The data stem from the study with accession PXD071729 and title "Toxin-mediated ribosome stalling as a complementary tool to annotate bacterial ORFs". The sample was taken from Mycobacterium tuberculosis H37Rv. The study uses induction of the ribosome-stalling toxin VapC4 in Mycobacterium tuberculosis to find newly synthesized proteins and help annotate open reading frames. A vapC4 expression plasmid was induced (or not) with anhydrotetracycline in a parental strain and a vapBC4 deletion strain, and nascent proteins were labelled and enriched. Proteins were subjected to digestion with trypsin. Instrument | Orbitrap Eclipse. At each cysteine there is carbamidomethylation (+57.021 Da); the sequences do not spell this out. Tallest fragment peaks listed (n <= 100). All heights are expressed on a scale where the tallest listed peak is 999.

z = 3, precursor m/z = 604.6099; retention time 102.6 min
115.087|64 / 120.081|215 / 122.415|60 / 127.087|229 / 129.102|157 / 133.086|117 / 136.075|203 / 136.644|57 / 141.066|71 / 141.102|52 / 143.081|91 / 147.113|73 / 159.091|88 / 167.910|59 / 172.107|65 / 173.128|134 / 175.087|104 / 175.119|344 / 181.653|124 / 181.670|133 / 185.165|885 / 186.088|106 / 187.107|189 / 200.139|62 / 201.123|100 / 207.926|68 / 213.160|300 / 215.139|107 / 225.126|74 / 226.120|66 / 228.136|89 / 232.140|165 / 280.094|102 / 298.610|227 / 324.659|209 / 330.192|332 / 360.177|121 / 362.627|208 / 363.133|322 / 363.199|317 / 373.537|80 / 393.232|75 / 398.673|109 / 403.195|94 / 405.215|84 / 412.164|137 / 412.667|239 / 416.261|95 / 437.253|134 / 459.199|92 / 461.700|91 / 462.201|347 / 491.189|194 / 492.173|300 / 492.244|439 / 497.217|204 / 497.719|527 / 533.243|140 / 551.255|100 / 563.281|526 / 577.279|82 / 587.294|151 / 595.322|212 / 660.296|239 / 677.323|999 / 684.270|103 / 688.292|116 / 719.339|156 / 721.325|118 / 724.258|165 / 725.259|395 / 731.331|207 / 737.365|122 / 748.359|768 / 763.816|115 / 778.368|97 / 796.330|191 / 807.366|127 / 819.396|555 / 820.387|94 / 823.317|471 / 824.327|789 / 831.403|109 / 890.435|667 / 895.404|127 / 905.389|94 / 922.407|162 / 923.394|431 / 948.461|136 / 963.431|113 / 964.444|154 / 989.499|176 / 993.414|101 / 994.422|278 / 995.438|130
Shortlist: {"LVSQNEVVAAANAESTR with an iron(III) ion in place of three protons (+52.911 Da); the site is not settled": "90%"}
Protein match: Uncharacterized protein Rv2927c (Rv2927c, P9WL15)
Position in protein: 172-188
Species: Mycobacterium tuberculosis
Neutral mass: 1810.808 Da
Labelled peaks: {"y6": 677.323, "a2": 185.165, "y7": 748.359, "y9": 890.435, "y8": 819.396, "y5": 563.281, "b7": 823.317, "y4": 492.244, "y1": 175.119, "y3": 363.199, "b2": 213.160, "y6-NH3": 660.296, "y7-NH3": 731.331, "y10": 989.499, "y13-NH3(2+)": 684.270, "b9": 993.414}